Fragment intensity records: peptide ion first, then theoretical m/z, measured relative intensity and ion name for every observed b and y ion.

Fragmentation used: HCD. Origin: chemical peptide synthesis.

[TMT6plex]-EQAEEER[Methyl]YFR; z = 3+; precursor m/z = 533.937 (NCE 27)
1) 175.119/12 "y1"
2) 322.187/1 "y2"
3) 328.187/18 "y4²⁺"
4) 359.213/4 "b1"
5) 392.709/100 "y5²⁺"
6) 457.230/34 "y6²⁺"
7) 485.251/9 "y3"
8) 487.271/9 "b2"
9) 557.270/3 "y8²⁺"
10) 558.308/12 "b3"
11) 621.299/7 "y9²⁺"
12) 639.812/5 "b8²⁺"
13) 687.351/18 "b4"
14) 713.346/17 "b9²⁺"
15) 816.394/32 "b5"
16) 945.436/7 "b6"

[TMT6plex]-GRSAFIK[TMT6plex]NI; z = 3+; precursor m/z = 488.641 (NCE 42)
1) 132.102/10 "y1"
2) 222.150/58 "b2²⁺"
3) 246.145/14 "y2"
4) 265.666/22 "b3²⁺"
5) 287.192/34 "b1"
6) 301.185/14 "b4²⁺"
7) 374.719/37 "b5²⁺"
8) 431.261/20 "b6²⁺"
9) 443.293/7 "b2"
10) 530.325/7 "b3"
11) 603.403/100 "y3"
12) 609.890/8 "b7²⁺"
13) 716.487/24 "y4"
14) 748.430/31 "b5"
15) 861.514/36 "b6"
16) 863.555/14 "y5"
17) 934.592/7 "y6"

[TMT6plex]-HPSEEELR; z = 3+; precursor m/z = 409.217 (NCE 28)
1) 175.119/9 "y1"
2) 184.118/12 "b1²⁺"
3) 232.645/2 "b2²⁺"
4) 276.161/15 "b3²⁺"
5) 288.203/20 "y2"
6) 340.682/5 "b4²⁺"
7) 367.229/100 "b1"
8) 405.203/8 "b5²⁺"
9) 417.246/9 "y3"
10) 430.211/60 "y7²⁺"
11) 469.724/5 "b6²⁺"
12) 546.288/19 "y4"
13) 551.314/2 "b3"
14) 675.331/31 "y5"
15) 680.357/2 "b4"
16) 762.363/47 "y6"
17) 809.399/1 "b5"
18) 859.416/6 "y7"

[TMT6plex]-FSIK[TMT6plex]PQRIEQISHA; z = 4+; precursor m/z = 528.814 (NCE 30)
1) 227.114/14 "y2"
2) 314.146/4 "y3"
3) 439.280/4 "b7³⁺"
4) 467.810/14 "b4²⁺"
5) 519.989/7 "b9³⁺"
6) 562.675/21 "b10³⁺"
7) 600.370/25 "b11³⁺"
8) 629.380/100 "b12³⁺"
9) 675.067/4 "b13³⁺"
10) 843.509/4 "b10²⁺"

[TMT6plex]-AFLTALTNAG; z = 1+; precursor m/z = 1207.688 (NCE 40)
1) 301.207/97 "b1"
2) 448.276/100 "b2"
3) 561.360/60 "b3"
4) 662.407/50 "b4"
5) 733.445/22 "b5"
6) 846.529/4 "b6"

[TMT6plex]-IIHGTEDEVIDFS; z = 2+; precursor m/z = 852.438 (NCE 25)
1) 253.118/5 "y2"
2) 440.758/1 "b6²⁺"
3) 456.338/2 "b2"
4) 481.229/2 "y4"
5) 498.272/5 "b7²⁺"
6) 562.793/40 "b8²⁺"
7) 593.397/3 "b3"
8) 612.327/68 "b9²⁺"
9) 668.869/20 "b10²⁺"
10) 726.383/100 "b11²⁺"
11) 799.917/10 "b12²⁺"
12) 880.509/1 "b6"
13) 995.536/2 "b7"
14) 1124.578/2 "b8"
15) 1223.647/4 "b9"
16) 1336.731/2 "b10"
17) 1451.758/1 "b11"

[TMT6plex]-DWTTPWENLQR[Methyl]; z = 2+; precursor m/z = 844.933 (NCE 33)
1) 189.135/52 "y1"
2) 317.193/5 "y2"
3) 345.197/100 "b1"
4) 430.277/3 "y3"
5) 478.751/2 "y7²⁺"
6) 531.276/36 "b2"
7) 544.320/34 "y4"
8) 632.324/45 "b3"
9) 673.363/6 "y5"
10) 733.372/88 "b4"
11) 859.442/4 "y6"
12) 956.495/61 "y7"
13) 1016.504/14 "b6"
14) 1057.542/22 "y8"
15) 1145.547/15 "b7"
16) 1158.590/24 "y9"
17) 1259.589/15 "b8"
18) 1344.670/33 "y10"
19) 1372.673/8 "b9"
20) 1500.732/7 "b10"